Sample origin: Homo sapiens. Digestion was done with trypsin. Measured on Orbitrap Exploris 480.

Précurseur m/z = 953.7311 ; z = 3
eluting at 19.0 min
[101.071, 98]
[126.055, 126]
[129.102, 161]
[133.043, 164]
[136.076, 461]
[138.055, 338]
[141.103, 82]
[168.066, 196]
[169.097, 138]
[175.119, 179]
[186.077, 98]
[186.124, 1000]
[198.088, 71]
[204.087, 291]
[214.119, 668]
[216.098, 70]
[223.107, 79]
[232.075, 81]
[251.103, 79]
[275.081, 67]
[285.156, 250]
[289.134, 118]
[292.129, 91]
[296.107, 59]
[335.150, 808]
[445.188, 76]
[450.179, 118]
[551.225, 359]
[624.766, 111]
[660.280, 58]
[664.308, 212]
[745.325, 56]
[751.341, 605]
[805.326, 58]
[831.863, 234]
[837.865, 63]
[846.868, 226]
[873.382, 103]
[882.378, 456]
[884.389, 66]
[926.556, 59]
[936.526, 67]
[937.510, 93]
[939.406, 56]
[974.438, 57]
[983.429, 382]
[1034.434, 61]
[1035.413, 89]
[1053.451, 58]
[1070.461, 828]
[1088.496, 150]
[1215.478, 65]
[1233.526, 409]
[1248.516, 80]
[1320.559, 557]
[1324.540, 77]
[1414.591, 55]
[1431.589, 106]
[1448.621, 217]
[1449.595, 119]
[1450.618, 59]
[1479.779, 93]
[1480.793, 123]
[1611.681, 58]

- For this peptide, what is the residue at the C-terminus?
  R = arginine.

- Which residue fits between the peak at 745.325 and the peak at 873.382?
  Gap: 128.057 | Match: glutamine (Q) | Residue mass: 128.059

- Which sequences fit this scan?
  NVAC[Carbamidomethyl]KN[Deamidated]GQTNC[Carbamidomethyl]YQSYSTMSITDC[Carbamidomethyl]R (confidence 90%)

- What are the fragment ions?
  186.124 is a2, 1070.461 is y9, 335.150 is y2, 214.119 is b2, 751.341 is y6, 1320.559 is y11, 136.076 is immonium Y, 882.378 is y7, 1233.526 is y10, 983.429 is y8, 551.225 is y4, 285.156 is b3, 1448.621 is y12, 664.308 is y5, 175.119 is y1, 133.043 is immonium C(cam), 450.179 is y3, 289.134 is internal C[Carbamidomethyl]K, 624.766 is b11^2, 1431.589 is y12-NH3, 873.382 is b8, 101.071 is immonium Q, 292.129 is internal YQ, 232.075 is internal AC[Carbamidomethyl], 1248.516 is b11, 251.103 is internal SY, 223.107 is internal SY-CO, 445.188 is b4, 198.088 is internal TN-H2O, 216.098 is internal TN, 275.081 is internal NC[Carbamidomethyl], 1611.681 is y13, 805.326 is b14-NH3^2, 974.438 is b9, 745.325 is b7

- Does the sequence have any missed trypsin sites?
  Count: 1. Location: after K5.

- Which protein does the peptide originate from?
  Ribonuclease pancreatic (RNASE1, P61823, Bos taurus), residues 88 to 111.